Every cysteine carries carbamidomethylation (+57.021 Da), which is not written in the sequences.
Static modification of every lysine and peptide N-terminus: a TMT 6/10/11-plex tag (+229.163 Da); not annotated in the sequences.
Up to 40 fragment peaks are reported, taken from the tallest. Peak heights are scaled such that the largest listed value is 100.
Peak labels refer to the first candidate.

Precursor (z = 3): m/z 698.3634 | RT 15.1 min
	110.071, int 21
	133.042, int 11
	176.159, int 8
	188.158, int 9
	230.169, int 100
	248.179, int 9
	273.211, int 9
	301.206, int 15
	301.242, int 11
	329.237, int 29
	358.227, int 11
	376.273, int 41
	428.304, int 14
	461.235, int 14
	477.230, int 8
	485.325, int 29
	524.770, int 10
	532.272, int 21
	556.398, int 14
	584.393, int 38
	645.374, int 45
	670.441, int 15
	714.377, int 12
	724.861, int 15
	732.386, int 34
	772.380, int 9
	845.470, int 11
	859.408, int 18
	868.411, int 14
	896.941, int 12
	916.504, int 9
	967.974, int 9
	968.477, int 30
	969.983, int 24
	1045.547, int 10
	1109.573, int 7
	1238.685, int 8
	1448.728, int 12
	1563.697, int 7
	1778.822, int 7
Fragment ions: 376.273 -> y1 +K, 645.374 -> y4 +PGD, 524.770 -> y7++ +SCR, 896.941 -> y14++, 301.206 -> b1 +A, 461.235 -> b2 +C, 532.272 -> b3 +A, 732.386 -> b5 +LS, 845.470 -> b6 +I, 916.504 -> b7 +A, 1045.547 -> b8 +E, 724.861 -> b11++ +SCR, 859.408 -> b14++ +PGD, 714.377 -> b5-H2O, 273.211 -> a1, 133.042 -> C(cam) immonium, 230.169 -> cleaved tag
First choice: ACALSIAESCRPGDK (99%)
PTMs: only the fixed ones
Elemental formula: C81[13C]8H151N23[15N]2O28S2
Monoisotopic mass: 2092.0811 Da
Precursor mass error: -6.1 ppm
Matched intensity: 53%
Bonds covered: 9 of 14
Neutral mass: 2092.068 Da

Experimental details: The digestion used trypsin. Ion dissociation was performed by HCD.